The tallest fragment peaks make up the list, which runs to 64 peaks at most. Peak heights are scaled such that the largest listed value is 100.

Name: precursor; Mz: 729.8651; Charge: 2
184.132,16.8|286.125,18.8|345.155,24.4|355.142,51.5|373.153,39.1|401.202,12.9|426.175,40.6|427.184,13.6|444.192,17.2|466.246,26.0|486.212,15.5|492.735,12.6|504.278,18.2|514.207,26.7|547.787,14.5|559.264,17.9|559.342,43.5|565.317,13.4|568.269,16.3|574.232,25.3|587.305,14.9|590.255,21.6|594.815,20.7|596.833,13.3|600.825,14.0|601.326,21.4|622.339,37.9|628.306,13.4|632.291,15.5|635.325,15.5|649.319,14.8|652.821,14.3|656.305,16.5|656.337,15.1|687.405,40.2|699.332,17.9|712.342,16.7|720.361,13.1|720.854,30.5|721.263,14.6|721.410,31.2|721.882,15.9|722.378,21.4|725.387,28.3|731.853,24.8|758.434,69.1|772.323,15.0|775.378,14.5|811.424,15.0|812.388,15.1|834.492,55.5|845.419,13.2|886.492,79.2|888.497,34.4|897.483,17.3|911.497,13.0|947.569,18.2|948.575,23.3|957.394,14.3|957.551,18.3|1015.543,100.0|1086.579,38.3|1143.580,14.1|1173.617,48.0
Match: [Delta:H(2)C(2)]-AGMSAEQAQGLLEK [85%]
Modified residues: an acetaldehyde adduct on the N-terminus
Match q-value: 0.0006
Neutral mass: 1457.716 Da
Order taken from the database: A1-G2, L11-K14
Peak identities:
184.132,16.8 <unknown>|286.125,18.8 <b3>|345.155,24.4 <a4>|355.142,51.5 <b4-H2O>|373.153,39.1 <b4>|401.202,12.9 <unknown>|426.175,40.6 <b5-H2O>|427.184,13.6 <unknown>|444.192,17.2 <b5>|466.246,26.0 <unknown>|486.212,15.5 <unknown>|492.735,12.6 <unknown>|504.278,18.2 <unknown>|514.207,26.7 <unknown>|547.787,14.5 <unknown>|559.264,17.9 <unknown>|559.342,43.5 <y5>|565.317,13.4 <unknown>|568.269,16.3 <unknown>|574.232,25.3 <unknown>|587.305,14.9 <y11 2+>|590.255,21.6 <unknown>|594.815,20.7 <unknown>|596.833,13.3 <unknown>|600.825,14.0 <unknown>|601.326,21.4 <unknown>|622.339,37.9 <unknown>|628.306,13.4 <unknown>|632.291,15.5 <unknown>|635.325,15.5 <unknown>|649.319,14.8 <unknown>|652.821,14.3 <y12 2+>|656.305,16.5 <unknown>|656.337,15.1 <unknown>|687.405,40.2 <y6>|699.332,17.9 <unknown>|712.342,16.7 <unknown>|720.361,13.1 <unknown>|720.854,30.5 <p-H2O 2+>|721.263,14.6 <unknown>|721.410,31.2 <unknown>|721.882,15.9 <unknown>|722.378,21.4 <unknown>|725.387,28.3 <unknown>|731.853,24.8 <unknown>|758.434,69.1 <y7>|772.323,15.0 <b8>|775.378,14.5 <unknown>|811.424,15.0 <unknown>|812.388,15.1 <unknown>|834.492,55.5 <unknown>|845.419,13.2 <unknown>|886.492,79.2 <y8>|888.497,34.4 <unknown>|897.483,17.3 <unknown>|911.497,13.0 <unknown>|947.569,18.2 <unknown>|948.575,23.3 <unknown>|957.394,14.3 <b10>|957.551,18.3 <unknown>|1015.543,100.0 <y9>|1086.579,38.3 <y10>|1143.580,14.1 <unknown>|1173.617,48.0 <y11>

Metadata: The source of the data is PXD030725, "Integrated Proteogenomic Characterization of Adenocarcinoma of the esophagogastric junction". Biological source: Homo sapiens. Recorded for this sample: material: esophagogastric junction tissue. Proteolysis: trypsin. Mass spectrometer: autoflex.